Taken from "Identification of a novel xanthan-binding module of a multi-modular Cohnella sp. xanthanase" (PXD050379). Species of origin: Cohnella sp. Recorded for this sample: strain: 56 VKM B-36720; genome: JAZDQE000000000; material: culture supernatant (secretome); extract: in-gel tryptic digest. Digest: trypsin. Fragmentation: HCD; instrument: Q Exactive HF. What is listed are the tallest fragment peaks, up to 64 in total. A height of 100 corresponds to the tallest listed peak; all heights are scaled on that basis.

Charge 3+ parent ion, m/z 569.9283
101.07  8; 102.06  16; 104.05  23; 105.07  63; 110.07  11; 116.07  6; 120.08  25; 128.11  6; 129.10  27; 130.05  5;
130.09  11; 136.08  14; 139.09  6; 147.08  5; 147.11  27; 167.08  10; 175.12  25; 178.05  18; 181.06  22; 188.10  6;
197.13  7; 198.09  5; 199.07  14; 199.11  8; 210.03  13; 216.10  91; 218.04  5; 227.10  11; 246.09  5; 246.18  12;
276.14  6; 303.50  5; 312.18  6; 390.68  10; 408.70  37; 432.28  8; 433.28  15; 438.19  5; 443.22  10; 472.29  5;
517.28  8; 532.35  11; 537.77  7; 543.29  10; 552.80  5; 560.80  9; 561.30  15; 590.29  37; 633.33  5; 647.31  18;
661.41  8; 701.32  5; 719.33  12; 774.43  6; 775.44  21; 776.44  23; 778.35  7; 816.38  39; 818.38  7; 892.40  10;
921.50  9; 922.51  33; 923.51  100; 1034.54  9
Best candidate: M(ox)KELEMNPEFMHR
Posterior probability: 0.98
Calculated monoisotopic mass: 1706.7579 Da; Backbone bonds with an ion: 9 of 12; Neutral mass: 1706.763 Da; Order not fixed by the main ion series: M1-K2, E3-E5
Ion assignments: y1 +R (175.12); y2 +H (312.18); y3 +M (443.22); y4 +F (590.29); y5 +E (719.33); y6 +P (816.38); y6++ (408.70); b2 +M(ox)K (276.14); b5 +ELE (647.31); b6 +M (778.35); b7 +N (892.40); y5-H2O (701.32); b7-NH3++ (438.19); immonium E (102.06); immonium M (104.05); immonium H (110.07); immonium F (120.08)